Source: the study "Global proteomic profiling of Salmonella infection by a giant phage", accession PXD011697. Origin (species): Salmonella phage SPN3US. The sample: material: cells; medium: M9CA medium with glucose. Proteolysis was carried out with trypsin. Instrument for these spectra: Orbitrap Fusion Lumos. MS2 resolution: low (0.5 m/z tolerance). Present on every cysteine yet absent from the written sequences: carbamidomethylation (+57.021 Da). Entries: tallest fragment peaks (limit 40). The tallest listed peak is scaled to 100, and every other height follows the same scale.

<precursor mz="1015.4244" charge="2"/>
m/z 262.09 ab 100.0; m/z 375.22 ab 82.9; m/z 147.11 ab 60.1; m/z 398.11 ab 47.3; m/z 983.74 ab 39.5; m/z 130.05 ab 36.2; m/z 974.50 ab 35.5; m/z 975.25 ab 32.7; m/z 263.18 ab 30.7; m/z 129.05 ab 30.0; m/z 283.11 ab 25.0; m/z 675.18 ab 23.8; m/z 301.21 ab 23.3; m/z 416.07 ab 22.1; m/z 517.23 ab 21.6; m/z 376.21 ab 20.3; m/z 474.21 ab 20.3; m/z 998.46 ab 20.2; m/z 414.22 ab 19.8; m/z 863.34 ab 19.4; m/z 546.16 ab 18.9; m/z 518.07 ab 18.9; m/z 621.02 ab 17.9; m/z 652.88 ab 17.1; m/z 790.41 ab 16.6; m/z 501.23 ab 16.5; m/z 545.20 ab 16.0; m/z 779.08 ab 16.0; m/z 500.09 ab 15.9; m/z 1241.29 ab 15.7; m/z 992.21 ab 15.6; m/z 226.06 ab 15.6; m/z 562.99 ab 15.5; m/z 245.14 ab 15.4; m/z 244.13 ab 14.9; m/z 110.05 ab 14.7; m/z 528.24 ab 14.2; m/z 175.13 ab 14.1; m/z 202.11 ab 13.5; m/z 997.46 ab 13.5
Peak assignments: 147.11 is y1 +K | 262.09 is y2 +D | 375.22 is y3 +I | 474.21 is y4 +V | 790.41 is y7 +DSN | 652.88 is y11++ | 301.21 is b3 +EGN | 416.07 is b4 +D | 863.34 is b7 +FYH | 621.02 is b10++ +EM[+15.9949]T | 129.05 is y1-H2O | 130.05 is y1-NH3 | 244.13 is y2-H2O | 245.14 is y2-NH3 | 283.11 is b3-H2O | 398.11 is b4-H2O | 545.20 is b5-H2O | 546.16 is b5-NH3 | 110.05 is immonium H | 376.21 is y3 isotope
Putative peptide: EGNDFYHEM[+15.9949]TDSNVIDK (confidence 99%)
Modifications: oxidation on M9; Calculated monoisotopic mass: 2028.8371 Da; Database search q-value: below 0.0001; Measured neutral mass: 2028.834 Da